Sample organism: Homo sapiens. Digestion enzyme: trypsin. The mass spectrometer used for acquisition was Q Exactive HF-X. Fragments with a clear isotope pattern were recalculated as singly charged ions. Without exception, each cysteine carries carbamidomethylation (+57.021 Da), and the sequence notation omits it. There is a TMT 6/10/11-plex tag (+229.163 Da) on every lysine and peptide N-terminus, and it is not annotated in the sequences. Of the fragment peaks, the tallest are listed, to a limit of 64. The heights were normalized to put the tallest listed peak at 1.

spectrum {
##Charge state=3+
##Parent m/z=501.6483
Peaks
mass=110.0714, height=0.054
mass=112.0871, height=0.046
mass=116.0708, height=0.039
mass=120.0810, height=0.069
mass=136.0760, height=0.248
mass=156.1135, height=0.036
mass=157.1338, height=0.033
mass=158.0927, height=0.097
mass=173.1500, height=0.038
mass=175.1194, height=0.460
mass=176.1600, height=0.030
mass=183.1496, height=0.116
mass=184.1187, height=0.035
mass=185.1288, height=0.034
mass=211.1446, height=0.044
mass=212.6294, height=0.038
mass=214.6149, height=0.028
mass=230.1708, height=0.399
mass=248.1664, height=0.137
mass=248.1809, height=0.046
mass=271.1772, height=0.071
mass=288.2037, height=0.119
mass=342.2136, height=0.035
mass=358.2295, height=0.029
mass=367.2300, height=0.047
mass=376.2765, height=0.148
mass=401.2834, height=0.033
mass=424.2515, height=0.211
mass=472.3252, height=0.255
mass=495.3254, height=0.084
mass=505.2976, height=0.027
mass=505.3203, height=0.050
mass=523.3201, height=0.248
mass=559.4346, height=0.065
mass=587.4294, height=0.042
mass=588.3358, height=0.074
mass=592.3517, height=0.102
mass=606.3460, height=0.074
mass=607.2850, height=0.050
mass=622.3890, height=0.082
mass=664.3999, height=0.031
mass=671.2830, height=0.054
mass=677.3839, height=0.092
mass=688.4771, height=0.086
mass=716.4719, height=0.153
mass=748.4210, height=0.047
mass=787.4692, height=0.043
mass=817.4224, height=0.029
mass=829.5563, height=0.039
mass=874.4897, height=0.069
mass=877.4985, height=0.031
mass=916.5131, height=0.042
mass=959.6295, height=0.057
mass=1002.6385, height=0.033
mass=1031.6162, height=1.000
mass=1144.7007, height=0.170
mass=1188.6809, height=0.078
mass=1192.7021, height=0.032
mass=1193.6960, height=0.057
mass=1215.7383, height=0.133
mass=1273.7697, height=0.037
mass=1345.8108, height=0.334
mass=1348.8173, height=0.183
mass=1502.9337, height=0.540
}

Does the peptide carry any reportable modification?
No, nothing to report.

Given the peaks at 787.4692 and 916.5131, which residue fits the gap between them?
Measured gap 129.0439 versus residue mass 129.0426: a match to glutamate (E).

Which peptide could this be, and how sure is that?
KELSDIALR - 99%

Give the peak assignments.
112.0871 immonium R-NH3; 158.0927 y1-NH3; 175.1194 y1; 230.1708 whole tag; 271.1772 y2-NH3; 288.2037 y2; 342.2136 y3-NH3; 472.3252 y4; 559.4346 a1; 587.4294 b1; 688.4771 a2; 716.4719 b2; 787.4692 y7; 829.5563 b3; 916.5131 y8; 1031.6162 b5; 1144.7007 b6; 1215.7383 b7; 1502.9337 p

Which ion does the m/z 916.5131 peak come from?
Identity of m/z 916.5131: y8 - the last 8 residues (ELSDIALR), charge 1+.

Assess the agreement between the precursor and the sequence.
Referenced to the computed m/z of 501.6484, the error is -0.2 ppm.

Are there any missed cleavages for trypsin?
No cut occurred after K1, so the count is 1.